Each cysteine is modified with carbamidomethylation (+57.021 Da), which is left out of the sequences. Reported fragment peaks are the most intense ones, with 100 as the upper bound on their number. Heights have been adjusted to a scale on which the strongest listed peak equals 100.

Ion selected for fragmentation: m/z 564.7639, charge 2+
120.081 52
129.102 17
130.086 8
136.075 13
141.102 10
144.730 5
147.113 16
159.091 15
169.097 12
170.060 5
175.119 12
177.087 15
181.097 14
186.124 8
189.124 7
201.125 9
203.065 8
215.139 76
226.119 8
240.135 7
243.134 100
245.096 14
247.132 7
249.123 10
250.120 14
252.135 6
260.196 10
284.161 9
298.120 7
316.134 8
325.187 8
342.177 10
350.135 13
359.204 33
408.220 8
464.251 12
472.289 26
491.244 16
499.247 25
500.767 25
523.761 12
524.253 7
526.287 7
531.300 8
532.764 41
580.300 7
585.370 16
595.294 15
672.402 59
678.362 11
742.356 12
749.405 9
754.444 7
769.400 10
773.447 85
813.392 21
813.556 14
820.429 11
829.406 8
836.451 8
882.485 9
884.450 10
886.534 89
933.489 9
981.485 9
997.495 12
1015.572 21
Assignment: M[+15.9949]PAAFMGM[+15.9949]LK
Confidence: 95%
PTMs: oxidation on M1 and oxidation on M8; Theoretical neutral mass: 1127.5177 Da; Mass error: -4.0 ppm; Intensity explained: 26%; Bonds covered: 8 of 9; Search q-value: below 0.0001; Observed mass: 1127.513 Da
Peak labels:
120.081  imm F
532.764  prec-CH4SO^2
813.392  y7
129.102  y1-H2O
491.244  y9^2
147.113  y1
595.294  y5
245.096  b2
181.097  b2-CH4SO
742.356  y6
464.251  y4
678.362  y6-CH4SO
884.450  y8
260.196  y2
749.405  y7-CH4SO
981.485  y9
316.134  b3
130.086  y1-NH3
298.120  b3-H2O
252.135  b3-CH4SO
Further peaks fit a co-eluting peptide: IEITSLLPSR, 2+, precursor 564.83. Ions: y1 175.119, b2 243.134, y3 359.204, y4 472.289, y5 585.370, y6 672.402, y7 773.447, y8 886.534, y9 1015.572

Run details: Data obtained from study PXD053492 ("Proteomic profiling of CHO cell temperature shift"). Sample: Cricetulus griseus. Sample details: strain: CHO-K1 (monoclonal antibody producing); material: cells; medium: SFM-II; treatment: 37 °C (no shift). Proteolysis: trypsin. Acquisition details: instrument Orbitrap Eclipse, fragmentation HCD.